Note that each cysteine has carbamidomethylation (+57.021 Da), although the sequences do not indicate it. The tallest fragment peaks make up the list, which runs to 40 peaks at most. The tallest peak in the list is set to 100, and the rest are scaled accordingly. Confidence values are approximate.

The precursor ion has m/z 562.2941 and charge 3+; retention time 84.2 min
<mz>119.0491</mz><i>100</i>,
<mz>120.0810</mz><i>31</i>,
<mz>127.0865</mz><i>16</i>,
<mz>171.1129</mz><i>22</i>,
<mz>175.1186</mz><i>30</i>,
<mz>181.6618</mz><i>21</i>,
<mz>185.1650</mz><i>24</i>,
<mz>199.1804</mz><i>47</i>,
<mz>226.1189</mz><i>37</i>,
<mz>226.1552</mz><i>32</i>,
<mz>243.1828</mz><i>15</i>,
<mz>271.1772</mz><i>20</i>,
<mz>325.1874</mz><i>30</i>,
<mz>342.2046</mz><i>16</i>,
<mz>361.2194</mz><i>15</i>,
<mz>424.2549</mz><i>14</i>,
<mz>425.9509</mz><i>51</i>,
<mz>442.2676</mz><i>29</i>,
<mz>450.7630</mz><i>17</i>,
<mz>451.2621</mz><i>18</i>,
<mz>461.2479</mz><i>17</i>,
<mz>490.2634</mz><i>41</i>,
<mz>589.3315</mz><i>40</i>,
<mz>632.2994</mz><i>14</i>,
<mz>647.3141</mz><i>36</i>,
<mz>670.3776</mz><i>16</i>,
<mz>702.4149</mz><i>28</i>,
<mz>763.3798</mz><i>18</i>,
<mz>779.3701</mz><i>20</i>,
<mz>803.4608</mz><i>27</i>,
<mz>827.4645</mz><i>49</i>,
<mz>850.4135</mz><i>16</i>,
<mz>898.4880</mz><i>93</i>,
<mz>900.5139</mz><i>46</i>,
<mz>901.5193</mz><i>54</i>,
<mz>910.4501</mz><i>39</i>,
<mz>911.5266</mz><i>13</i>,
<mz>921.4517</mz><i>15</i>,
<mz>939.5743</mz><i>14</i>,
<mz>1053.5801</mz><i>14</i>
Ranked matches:
1) VAAAPSPVAAAFNDEVR	fairly confident
Chemical formula: C74H117N21O24 | Monoisotopic mass: 1683.8580 Da | Precursor mass error: +1.4 ppm | Bonds covered: 6 of 16 | Protein: Anti-sigma-K factor RskA (rskA, P9WGX5) | Residues: 33-49 | Order taken from the database: V1-A2, A3-A9, N13-V16
Identified fragments:
<mz>119.0491</mz><i>100</i> ?,
<mz>120.0810</mz><i>31</i> imm(F),
<mz>127.0865</mz><i>16</i> ?,
<mz>171.1129</mz><i>22</i> b2,
<mz>175.1186</mz><i>30</i> y1,
<mz>181.6618</mz><i>21</i> ?,
<mz>185.1650</mz><i>24</i> ?,
<mz>199.1804</mz><i>47</i> ?,
<mz>226.1189</mz><i>37</i> ?,
<mz>226.1552</mz><i>32</i> ?,
<mz>243.1828</mz><i>15</i> ?,
<mz>271.1772</mz><i>20</i> ?,
<mz>325.1874</mz><i>30</i> ?,
<mz>342.2046</mz><i>16</i> ?,
<mz>361.2194</mz><i>15</i> ?,
<mz>424.2549</mz><i>14</i> ?,
<mz>425.9509</mz><i>51</i> ?,
<mz>442.2676</mz><i>29</i> ?,
<mz>450.7630</mz><i>17</i> ?,
<mz>451.2621</mz><i>18</i> ?,
<mz>461.2479</mz><i>17</i> ?,
<mz>490.2634</mz><i>41</i> ?,
<mz>589.3315</mz><i>40</i> ?,
<mz>632.2994</mz><i>14</i> y5,
<mz>647.3141</mz><i>36</i> ?,
<mz>670.3776</mz><i>16</i> ?,
<mz>702.4149</mz><i>28</i> ?,
<mz>763.3798</mz><i>18</i> ?,
<mz>779.3701</mz><i>20</i> y6,
<mz>803.4608</mz><i>27</i> ?,
<mz>827.4645</mz><i>49</i> ?,
<mz>850.4135</mz><i>16</i> y7,
<mz>898.4880</mz><i>93</i> ?,
<mz>900.5139</mz><i>46</i> ?,
<mz>901.5193</mz><i>54</i> ?,
<mz>910.4501</mz><i>39</i> ?,
<mz>911.5266</mz><i>13</i> ?,
<mz>921.4517</mz><i>15</i> y8,
<mz>939.5743</mz><i>14</i> ?,
<mz>1053.5801</mz><i>14</i> b12

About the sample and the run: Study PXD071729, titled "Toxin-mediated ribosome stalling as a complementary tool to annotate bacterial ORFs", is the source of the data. The sample is from Mycobacterium tuberculosis H37Rv. The sample was digested using trypsin. Measurements were performed with Orbitrap Eclipse as the instrument.